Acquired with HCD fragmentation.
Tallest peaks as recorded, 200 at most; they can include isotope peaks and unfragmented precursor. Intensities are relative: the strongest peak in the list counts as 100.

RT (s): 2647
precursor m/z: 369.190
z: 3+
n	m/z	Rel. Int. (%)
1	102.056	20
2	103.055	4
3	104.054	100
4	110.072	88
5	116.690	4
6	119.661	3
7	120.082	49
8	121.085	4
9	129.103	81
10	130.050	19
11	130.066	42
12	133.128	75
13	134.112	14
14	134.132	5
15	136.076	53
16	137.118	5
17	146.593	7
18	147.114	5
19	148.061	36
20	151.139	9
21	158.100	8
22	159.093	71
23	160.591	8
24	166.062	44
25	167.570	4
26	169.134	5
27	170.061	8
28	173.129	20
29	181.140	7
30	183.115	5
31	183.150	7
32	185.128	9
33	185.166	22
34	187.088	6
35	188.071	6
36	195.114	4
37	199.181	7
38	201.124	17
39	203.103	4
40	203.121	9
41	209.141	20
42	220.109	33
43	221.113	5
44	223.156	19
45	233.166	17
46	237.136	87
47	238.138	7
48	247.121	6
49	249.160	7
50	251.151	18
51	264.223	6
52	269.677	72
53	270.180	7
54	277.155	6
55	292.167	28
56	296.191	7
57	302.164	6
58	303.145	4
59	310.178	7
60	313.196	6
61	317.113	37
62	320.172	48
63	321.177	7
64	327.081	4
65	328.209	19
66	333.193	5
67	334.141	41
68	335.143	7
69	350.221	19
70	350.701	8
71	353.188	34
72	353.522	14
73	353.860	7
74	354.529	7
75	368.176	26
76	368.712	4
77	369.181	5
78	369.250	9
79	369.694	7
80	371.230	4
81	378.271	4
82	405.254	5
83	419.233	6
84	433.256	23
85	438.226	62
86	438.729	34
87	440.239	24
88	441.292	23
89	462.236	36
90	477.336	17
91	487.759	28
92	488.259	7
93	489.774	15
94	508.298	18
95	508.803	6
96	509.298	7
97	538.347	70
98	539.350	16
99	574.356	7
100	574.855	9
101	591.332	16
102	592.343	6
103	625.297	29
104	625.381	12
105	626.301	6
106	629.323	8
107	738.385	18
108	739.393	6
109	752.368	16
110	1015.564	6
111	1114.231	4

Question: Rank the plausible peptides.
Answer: MVHIYKWE
Chance of being right: 99%

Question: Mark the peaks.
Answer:
102.06: imm E
104.05: imm M
110.07: imm H
130.05: y1-H2O
136.08: imm Y
148.06: y1
159.09: imm W
203.12: a2
334.14: y2
335.14: y2+i
350.22: int VHI
405.25: int IYK
438.23: y6²⁺
438.73: y6²⁺+i
462.24: y3
487.76: y7²⁺
488.26: y7²⁺+i
591.33: int IYKW
625.30: y4
626.30: y4+i
738.39: y5
739.39: y5+i

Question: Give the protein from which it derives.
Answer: E3 ubiquitin-protein ligase RFWD3 (RFWD3, Q6PCD5), residues 767 to 774.

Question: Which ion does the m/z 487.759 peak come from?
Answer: The identity of the m/z 487.759 peak is y7²⁺: the last 7 residues (VHIYKWE), charge 2+.

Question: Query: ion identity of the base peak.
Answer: The m/z 104.054 peak is imm M, meaning the immonium ion of methionine.